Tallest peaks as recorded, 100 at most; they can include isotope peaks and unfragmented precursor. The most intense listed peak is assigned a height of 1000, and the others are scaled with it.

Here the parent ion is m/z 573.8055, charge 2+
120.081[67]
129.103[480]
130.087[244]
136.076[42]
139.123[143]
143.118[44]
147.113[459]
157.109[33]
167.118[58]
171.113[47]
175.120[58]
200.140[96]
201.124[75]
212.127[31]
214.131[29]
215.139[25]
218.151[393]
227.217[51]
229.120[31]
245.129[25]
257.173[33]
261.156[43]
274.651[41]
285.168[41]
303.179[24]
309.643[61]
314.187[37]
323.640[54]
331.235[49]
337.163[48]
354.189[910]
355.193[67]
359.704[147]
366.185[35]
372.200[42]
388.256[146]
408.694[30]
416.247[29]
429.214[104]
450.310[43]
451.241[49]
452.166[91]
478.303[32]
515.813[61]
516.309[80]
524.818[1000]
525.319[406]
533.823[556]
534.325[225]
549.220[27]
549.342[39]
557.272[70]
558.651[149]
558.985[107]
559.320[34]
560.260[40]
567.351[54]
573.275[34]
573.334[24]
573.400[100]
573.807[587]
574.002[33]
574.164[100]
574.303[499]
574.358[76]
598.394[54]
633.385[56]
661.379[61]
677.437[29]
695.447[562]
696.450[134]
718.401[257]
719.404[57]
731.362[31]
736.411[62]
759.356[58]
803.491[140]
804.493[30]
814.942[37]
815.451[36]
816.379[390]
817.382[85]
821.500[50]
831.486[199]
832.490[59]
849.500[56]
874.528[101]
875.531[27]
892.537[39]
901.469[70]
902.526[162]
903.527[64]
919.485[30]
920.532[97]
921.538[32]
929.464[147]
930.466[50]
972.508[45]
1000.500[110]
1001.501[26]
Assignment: RGAS(ph)PPLGLAK
How sure: 99%
Chemical formula: C47H84N15O16P
Share of listed intensity explained: 71%
Taxon: Danio rerio
Precursor neutral mass: 1145.596 Da
Ions assigned: 147.113 (y1) | 218.151 (y2) | 331.235 (y3) | 388.256 (y4) | 598.394 (y6) | 695.447 (y7) | 214.131 (b2) | 285.168 (b3) | 452.166 (b4) | 549.220 (b5) | 323.640 (b6(2+)) | 759.356 (b7) | 816.379 (b8) | 408.694 (b8(2+)) | 929.464 (b9) | 1000.500 (b10) | 129.103 (y1-H2O) | 130.087 (y1-NH3) | 200.140 (y2-H2O) | 201.124 (y2-NH3) | 354.189 (b4-H3PO4) | 451.241 (b5-H3PO4) | 274.651 (b6-H3PO4(2+)) | 661.379 (b7-H3PO4) | 718.401 (b8-H3PO4) | 359.704 (b8-H3PO4(2+)) | 831.486 (b9-H3PO4) | 416.247 (b9-H3PO4(2+)) | 902.526 (b10-H3PO4) | 257.173 (a3) | 731.362 (a7) | 901.469 (a9) | 972.508 (a10) | 524.818 (p-H3PO4(2+)) | 573.807 (p(2+)) | 143.118 (int. LG-CO) | 171.113 (int. LG) | 478.303 (int. PPLGL) | 549.342 (int. PPLGLA) | 355.193 (b4-H3PO4 M+1) | 525.319 (p-H3PO4(2+) M+1) | 574.303 (p(2+) M+1) | 696.450 (y7 M+1) | 719.404 (b8-H3PO4 M+1) | 817.382 (b8 M+1) | 832.490 (b9-H3PO4 M+1) | 903.527 (b10-H3PO4 M+1) | 930.466 (b9 M+1) | 1001.501 (b10 M+1)

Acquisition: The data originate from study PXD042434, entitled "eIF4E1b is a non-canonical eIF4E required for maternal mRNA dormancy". Taxon: Danio rerio. Protein digestion was performed with trypsin. Acquired with HCD fragmentation.